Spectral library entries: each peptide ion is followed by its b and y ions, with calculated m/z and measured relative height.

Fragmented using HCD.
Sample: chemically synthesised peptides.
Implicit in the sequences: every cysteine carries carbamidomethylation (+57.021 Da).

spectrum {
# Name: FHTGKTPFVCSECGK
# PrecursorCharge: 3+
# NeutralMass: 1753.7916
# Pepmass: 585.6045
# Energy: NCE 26
147.113 0.03 = y1
204.134 0.03 = y2
285.135 0.81 = b2
336.677 0.01 = b6^2
364.165 0.08 = y3
370.639 0.05 = y6^2
385.203 0.04 = b7^2
386.182 0.10 = b3
420.173 0.04 = y7^2
458.737 0.08 = b8^2
493.208 0.03 = y4
508.272 0.11 = b9^2
542.234 0.18 = y9^2
571.299 0.03 = b5
588.287 0.04 = b10^2
592.757 0.07 = y10^2
656.805 0.03 = y11^2
672.346 0.05 = b6
685.316 0.16 = y12^2
696.324 0.02 = b12^2
735.839 1.00 = y13^2
740.270 0.38 = y6
804.369 0.03 = y14^2
804.850 0.03 = b14^2
839.339 0.19 = y7
916.468 0.03 = b8
986.407 0.05 = y8
1015.536 0.02 = b9
1083.460 0.18 = y9
1184.507 0.05 = y10
}

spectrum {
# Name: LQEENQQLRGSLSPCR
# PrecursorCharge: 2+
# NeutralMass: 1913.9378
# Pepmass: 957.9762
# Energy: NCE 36
175.119 0.71 = y1
242.150 0.57 = b2
432.202 0.71 = y3
519.234 0.43 = y4
708.362 0.86 = y12^2
772.884 0.57 = y13^2
776.372 1.00 = y7
1139.580 0.29 = b9
}

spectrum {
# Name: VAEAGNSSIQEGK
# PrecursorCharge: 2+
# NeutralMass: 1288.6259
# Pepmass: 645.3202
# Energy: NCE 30
147.113 0.03 = y1
171.113 0.81 = b2
204.134 0.26 = y2
300.155 0.49 = b3
333.177 0.22 = y3
371.193 0.12 = b4
428.214 0.03 = b5
461.235 0.30 = y4
495.746 0.04 = y10^2
542.257 0.09 = b6
560.267 0.06 = y11^2
574.320 0.15 = y5
595.786 0.06 = y12^2
629.289 0.02 = b7
661.352 0.28 = y6
716.321 0.03 = b8
748.384 0.39 = y7
862.427 0.29 = y8
919.448 1.00 = y9
990.485 0.86 = y10
1119.528 0.48 = y11
1190.565 0.16 = y12
}

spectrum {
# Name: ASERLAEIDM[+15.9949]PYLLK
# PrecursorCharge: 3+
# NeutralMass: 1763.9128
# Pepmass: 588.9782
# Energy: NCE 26
147.113 0.13 = y1
159.076 0.07 = b2
260.197 0.10 = y2
279.156 0.01 = b5^2
314.674 0.05 = b6^2
317.202 0.09 = y5^2
373.281 0.07 = y3
379.196 0.19 = b7^2
390.720 0.10 = y6^2
435.738 0.07 = b8^2
444.220 0.02 = b4
448.233 0.14 = y7^2
493.251 0.17 = b9^2
504.775 0.13 = y8^2
536.344 0.04 = y4
557.304 0.09 = b5
566.769 0.09 = b10^2
569.297 0.02 = y9^2
628.341 0.21 = b6
633.397 0.81 = y5
696.827 0.06 = b12^2
739.408 0.02 = y12^2
757.384 1.00 = b7
780.432 0.24 = y6
803.929 0.12 = y13^2
809.911 0.02 = b14^2
847.445 0.16 = y14^2
870.468 0.24 = b8
895.459 0.57 = y7
985.495 0.23 = b9
1008.543 0.11 = y8
1132.530 0.08 = b10
1137.586 0.03 = y9
}

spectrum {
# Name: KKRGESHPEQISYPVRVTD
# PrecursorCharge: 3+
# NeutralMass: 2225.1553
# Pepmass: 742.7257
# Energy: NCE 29
129.102 0.16 = b2^2
134.045 0.01 = y1
235.092 0.03 = y2
343.695 0.05 = y6^2
412.230 0.34 = b7^2
413.298 0.02 = b3
460.757 0.11 = b8^2
490.262 0.04 = y4
525.278 0.57 = b9^2
589.307 0.75 = b10^2
599.362 0.09 = b5
645.849 0.49 = b11^2
686.394 0.65 = b6
689.365 0.20 = b12^2
702.362 0.44 = y12^2
770.891 0.24 = y13^2
814.407 0.04 = y14^2
819.423 0.01 = b14^2
823.453 1.00 = b7
849.446 0.25 = y7
868.958 0.02 = b15^2
907.439 0.02 = y16^2
936.479 0.73 = y8
1049.563 0.31 = y9
1177.621 0.21 = y10
1306.664 0.06 = y11
1403.717 0.05 = y12
}

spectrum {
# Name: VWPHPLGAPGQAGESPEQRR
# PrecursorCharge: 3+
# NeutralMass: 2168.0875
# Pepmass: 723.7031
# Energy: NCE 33
175.119 0.03 = y1
286.155 0.06 = b2
386.707 0.02 = y6^2
459.279 0.01 = y3
520.267 0.02 = b4
656.324 0.06 = y12^2
691.842 0.02 = y13^2
720.353 0.08 = y14^2
772.406 0.01 = y6
776.895 0.06 = y15^2
825.421 1.00 = y16^2
893.951 0.05 = y17^2
942.477 0.16 = y18^2
}

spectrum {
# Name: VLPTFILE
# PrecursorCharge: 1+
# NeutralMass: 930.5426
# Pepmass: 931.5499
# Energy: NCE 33
148.060 0.02 = y1
213.160 0.23 = b2
261.145 0.27 = y2
310.213 0.05 = b3
411.260 0.11 = b4
521.297 0.09 = y4
558.329 1.00 = b5
671.413 0.67 = b6
719.397 0.67 = y6
784.497 0.07 = b7
832.482 0.05 = y7
}

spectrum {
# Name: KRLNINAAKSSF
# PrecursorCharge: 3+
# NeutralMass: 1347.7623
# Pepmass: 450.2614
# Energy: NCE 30
166.086 1.00 = y1
253.118 0.24 = y2
256.669 0.09 = b4^2
313.211 0.21 = b5^2
340.150 0.07 = y3
370.232 0.17 = b6^2
405.751 0.16 = b7^2
468.245 0.44 = y4
512.330 0.70 = b4
539.282 0.73 = y5
548.833 0.18 = b10^2
610.320 1.00 = y6
625.414 0.32 = b5
724.362 0.28 = y7
739.457 0.15 = b6
881.532 0.15 = b8
}

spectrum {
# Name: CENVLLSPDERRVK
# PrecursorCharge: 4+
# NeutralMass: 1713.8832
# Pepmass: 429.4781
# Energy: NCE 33
147.113 0.11 = y1
246.181 0.02 = y2
279.695 0.06 = y4^2
290.081 0.22 = b2
300.507 0.02 = y7^3
344.217 0.39 = y5^2
401.730 0.03 = y6^2
404.123 0.59 = b3
450.257 0.22 = y7^2
493.773 0.49 = y8^2
503.192 0.45 = b4
550.315 1.00 = y9^2
558.383 0.02 = y4
606.857 0.09 = y10^2
616.276 0.05 = b5
}

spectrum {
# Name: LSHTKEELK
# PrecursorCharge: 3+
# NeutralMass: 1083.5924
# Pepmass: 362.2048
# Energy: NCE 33
147.113 1.00 = y1
201.123 0.11 = b2
260.197 0.49 = y2
338.182 0.08 = b3
374.216 0.06 = y6^2
389.239 0.12 = y3
442.745 0.17 = y7^2
486.261 0.22 = y8^2
518.282 0.23 = y4
646.377 0.19 = y5
747.425 0.50 = y6
825.410 0.06 = b7
}